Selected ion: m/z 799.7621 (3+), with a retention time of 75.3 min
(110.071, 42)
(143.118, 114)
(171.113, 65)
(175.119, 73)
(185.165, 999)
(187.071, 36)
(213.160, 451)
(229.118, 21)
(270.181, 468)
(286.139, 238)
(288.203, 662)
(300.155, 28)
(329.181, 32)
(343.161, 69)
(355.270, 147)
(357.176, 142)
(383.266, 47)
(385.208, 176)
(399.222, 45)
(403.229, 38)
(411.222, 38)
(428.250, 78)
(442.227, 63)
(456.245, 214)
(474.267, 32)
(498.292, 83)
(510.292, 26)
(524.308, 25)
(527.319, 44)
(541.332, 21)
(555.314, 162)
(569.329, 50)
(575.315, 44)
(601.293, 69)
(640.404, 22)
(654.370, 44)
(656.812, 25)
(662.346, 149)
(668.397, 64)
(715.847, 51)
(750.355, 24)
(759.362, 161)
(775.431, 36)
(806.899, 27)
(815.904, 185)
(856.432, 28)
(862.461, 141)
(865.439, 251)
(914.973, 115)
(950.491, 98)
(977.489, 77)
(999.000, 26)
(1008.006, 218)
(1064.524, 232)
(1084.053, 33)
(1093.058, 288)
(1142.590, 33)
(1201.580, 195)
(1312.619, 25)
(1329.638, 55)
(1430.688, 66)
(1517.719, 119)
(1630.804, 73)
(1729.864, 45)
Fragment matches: 110.071 [H immonium] | 143.118 [GI-CO internal] | 171.113 [GI internal] | 175.119 [y1] | 185.165 [a2] | 187.071 [DA internal] | 213.160 [b2] | 229.118 [ID internal] | 270.181 [b3] | 286.139 [GID internal] | 288.203 [y2] | 300.155 [IDA internal] | 355.270 [a4] | 357.176 [GIDA internal] | 383.266 [b4] | 385.208 [VGID internal] | 399.222 [IDAV internal] | 403.229 [y3] | 474.267 [y4] | 498.292 [b5] | 541.332 [a6] | 569.329 [b6] | 575.315 [y5] | 601.293 [y11 2+] | 640.404 [a7] | 656.812 [y12-NH3 2+] | 662.346 [y6] | 668.397 [b7] | 715.847 [y13 2+] | 750.355 [y14-H2O 2+] | 759.362 [y14 2+] | 775.431 [y7] | 806.899 [y15-H2O 2+] | 815.904 [y15 2+] | 856.432 [y16-H2O 2+] | 862.461 [y8] | 865.439 [y16 2+] | 914.973 [y17 2+] | 950.491 [y18 2+] | 977.489 [y9] | 999.000 [y19-H2O 2+] | 1008.006 [y19 2+] | 1064.524 [y10] | 1084.053 [y21-H2O 2+] | 1093.058 [y21 2+] | 1142.590 [y22 2+] | 1201.580 [y11] | 1312.619 [y12-NH3] | 1329.638 [y12] | 1430.688 [y13] | 1517.719 [y14] | 1630.804 [y15] | 1729.864 [y16]
Top hit: IVGIDAVVLSTQHSDSISTADLR
How sure: secure, 99%
Chemical formula: C102H173N29O37 | Theoretical neutral mass: 2396.2547 Da | Precursor error: +4.1 ppm | Share of listed intensity explained: 90% | Backbone bonds with an ion: 22 of 22 | From protein: S-adenosylmethionine synthase (metK, Q9KUP3) | Residues: 179-201 | Taxon: Vibrio cholerae | Observed mass: 2396.264 Da | Residues whose order the peaks leave open: none

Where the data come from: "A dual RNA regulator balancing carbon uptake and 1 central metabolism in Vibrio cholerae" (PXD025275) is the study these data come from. Sample species: Vibrio cholerae O1 biovar El Tor str. N16961. Anti-FLAG co-immunoprecipitation from mid-log LB cultures; SP3 cleanup, reduction, alkylation, trypsin digestion; nanoLC on Acclaim PepMap C18 (50 cm) coupled to Q Exactive Plus; Proteome Discoverer SequestHT search. Recorded for this sample: material: cell lysate immunoprecipitate; genotype: wild type with empty vector control; treatment: anti-FLAG pull-down; medium: LB; time: mid-log phase. Proteins were digested with trypsin. For these measurements the instrument was Q Exactive Plus and fragmentation was done by HCD.